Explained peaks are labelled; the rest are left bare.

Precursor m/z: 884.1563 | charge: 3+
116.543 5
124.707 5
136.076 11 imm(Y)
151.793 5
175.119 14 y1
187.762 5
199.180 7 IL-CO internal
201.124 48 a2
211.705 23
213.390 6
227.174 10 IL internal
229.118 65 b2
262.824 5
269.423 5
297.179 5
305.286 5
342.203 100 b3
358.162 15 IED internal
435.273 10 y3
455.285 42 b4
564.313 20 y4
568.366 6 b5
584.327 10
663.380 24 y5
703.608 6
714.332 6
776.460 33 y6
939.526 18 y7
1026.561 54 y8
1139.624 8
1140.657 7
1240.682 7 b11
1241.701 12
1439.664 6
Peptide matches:
1) DILIIEDIIDSGLTLSYLVELFR, 0.99
PTMs: none
Molecular formula: C123H200N26O38
Theoretical neutral mass: 2649.4517 Da
Explained intensity: 79%
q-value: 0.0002
Precursor neutral mass: 2649.447 Da
Order taken from the database: D1-I2, E6-S11, G12-L15, L21-F22

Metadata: The sample under study is from Bacillus subtilis subsp. subtilis str. 168. Sample conditions: strain: 168. The proteins were cleaved with trypsin. Measured on Q Exactive.